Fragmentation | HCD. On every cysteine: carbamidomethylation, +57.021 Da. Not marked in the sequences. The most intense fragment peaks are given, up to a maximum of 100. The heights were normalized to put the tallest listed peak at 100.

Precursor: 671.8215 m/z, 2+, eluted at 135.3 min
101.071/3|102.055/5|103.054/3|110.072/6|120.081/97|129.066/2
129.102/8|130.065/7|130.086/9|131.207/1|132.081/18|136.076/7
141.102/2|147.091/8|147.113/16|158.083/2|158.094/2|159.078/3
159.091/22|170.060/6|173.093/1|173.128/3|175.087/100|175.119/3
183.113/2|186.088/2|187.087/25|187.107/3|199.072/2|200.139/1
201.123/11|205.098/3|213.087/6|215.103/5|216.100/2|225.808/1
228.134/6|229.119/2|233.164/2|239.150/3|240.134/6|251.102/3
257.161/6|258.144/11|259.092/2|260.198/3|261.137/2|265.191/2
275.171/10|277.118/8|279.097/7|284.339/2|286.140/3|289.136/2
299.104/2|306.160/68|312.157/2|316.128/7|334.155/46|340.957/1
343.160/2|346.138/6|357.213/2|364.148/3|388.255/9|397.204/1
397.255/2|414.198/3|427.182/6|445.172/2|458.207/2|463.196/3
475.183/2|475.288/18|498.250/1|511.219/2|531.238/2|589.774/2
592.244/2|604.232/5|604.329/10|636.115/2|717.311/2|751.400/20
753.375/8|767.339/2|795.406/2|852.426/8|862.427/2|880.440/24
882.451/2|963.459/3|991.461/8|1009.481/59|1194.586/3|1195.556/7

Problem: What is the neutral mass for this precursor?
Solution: 1341.628 Da, found by subtracting 1.00728 from the m/z and multiplying the difference by 2.

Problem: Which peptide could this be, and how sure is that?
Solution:
1. FWEEFESLQK (high)

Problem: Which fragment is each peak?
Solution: {"147.113": "y1", "275.171": "y2", "388.255": "y3", "475.288": "y4", "604.329": "y5", "751.400": "y6", "880.440": "y7", "1009.481": "y8", "1195.556": "y9", "334.155": "b2", "463.196": "b3", "592.244": "b4", "129.102": "y1-H2O", "130.086": "y1-NH3", "257.161": "y2-H2O", "258.144": "y2-NH3", "862.427": "y7-H2O", "589.774": "y9-NH3++", "306.160": "a2", "173.128": "internal SL-CO", "183.113": "internal SL-H2O", "201.123": "internal SL", "259.092": "internal EE", "277.118": "internal EF", "316.128": "internal WE", "346.138": "internal FES-H2O", "364.148": "internal FES", "445.172": "internal WEE", "101.071": "immonium Q", "102.055": "immonium E", "120.081": "immonium F", "159.091": "immonium W"}

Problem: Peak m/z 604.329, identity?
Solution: Peak at m/z 604.329, assigned y5: the last 5 residues (ESLQK), charge 1+.

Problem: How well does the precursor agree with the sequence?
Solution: The expected m/z is 671.8193, making the error +3.2 ppm.